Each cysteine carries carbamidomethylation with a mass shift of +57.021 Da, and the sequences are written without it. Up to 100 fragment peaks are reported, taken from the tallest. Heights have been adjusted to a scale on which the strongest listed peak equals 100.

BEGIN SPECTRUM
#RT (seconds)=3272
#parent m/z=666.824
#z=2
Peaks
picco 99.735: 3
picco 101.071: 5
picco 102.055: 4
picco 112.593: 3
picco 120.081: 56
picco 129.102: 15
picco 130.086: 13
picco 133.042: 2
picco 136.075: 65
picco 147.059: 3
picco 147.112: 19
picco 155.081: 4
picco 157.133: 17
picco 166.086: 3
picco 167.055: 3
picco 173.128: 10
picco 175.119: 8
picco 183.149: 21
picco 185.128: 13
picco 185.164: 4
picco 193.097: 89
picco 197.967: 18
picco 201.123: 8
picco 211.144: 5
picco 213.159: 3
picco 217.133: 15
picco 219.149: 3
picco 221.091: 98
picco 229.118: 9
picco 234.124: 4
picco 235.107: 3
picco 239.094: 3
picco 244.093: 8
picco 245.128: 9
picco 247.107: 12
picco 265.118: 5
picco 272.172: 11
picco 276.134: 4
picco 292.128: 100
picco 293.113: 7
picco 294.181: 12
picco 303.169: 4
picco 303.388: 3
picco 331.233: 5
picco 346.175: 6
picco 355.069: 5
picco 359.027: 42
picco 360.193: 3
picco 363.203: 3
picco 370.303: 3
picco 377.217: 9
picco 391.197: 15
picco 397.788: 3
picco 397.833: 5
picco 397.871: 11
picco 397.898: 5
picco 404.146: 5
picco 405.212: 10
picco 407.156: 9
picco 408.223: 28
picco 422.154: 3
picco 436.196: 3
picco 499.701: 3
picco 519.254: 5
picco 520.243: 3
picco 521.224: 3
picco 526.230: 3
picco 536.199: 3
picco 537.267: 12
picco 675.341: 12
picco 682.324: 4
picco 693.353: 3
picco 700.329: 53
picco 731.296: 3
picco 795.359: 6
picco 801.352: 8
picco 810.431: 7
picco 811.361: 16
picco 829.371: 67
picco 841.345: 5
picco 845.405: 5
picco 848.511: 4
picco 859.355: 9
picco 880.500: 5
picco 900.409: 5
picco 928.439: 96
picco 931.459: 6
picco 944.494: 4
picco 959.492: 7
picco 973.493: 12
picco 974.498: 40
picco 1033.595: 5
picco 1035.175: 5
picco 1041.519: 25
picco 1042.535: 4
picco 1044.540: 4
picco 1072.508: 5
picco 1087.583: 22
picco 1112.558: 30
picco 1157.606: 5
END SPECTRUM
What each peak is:
y1 147.112
y2 294.181
y3 408.223
y4 537.267
y5 700.329
y6 829.371
y7 928.439
y8 1041.519
y9 1112.558
b2 221.091
b3 292.128
b4 405.212
y1-H2O 129.102
y1-NH3 130.086
y3-NH3 391.197
y4-H2O 519.254
y4-NH3 520.243
y5-H2O 682.324
y6-H2O 811.361
a2 193.097
a4 377.217
int. AL-CO 157.133
int. AL 185.128
int. LV-CO 185.164
int. VE-CO 201.123
int. LV 213.159
int. VE 229.118
int. YA 235.107
int. EN 244.093
int. EY-CO 265.118
int. EY 293.113
int. EYE-H2O 404.146
int. YEN 407.156
int. EYE 422.154
int. VEYE 521.224
int. EYEN 536.199
immonium E 102.055
immonium F 120.081
immonium Y 136.075
Call: GYALVEYENFK
Assignment confidence: 0.99
Other candidates: none close
Chemical formula: C63H89N13O19
Intensity explained: 68%
Bonds covered: 9 of 10
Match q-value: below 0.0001
From protein: RNA-binding protein 8A (G4VF55)
Protein's organism: Schistosoma mansoni
Observed mass: 1331.633 Da

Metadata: The biological source of the sample is Schistosoma mansoni. The sample: material: esophageal fragment of adult worm; time: adult, 45 days after mouse infection. The digesting enzyme was trypsin. Run on Q Exactive HF.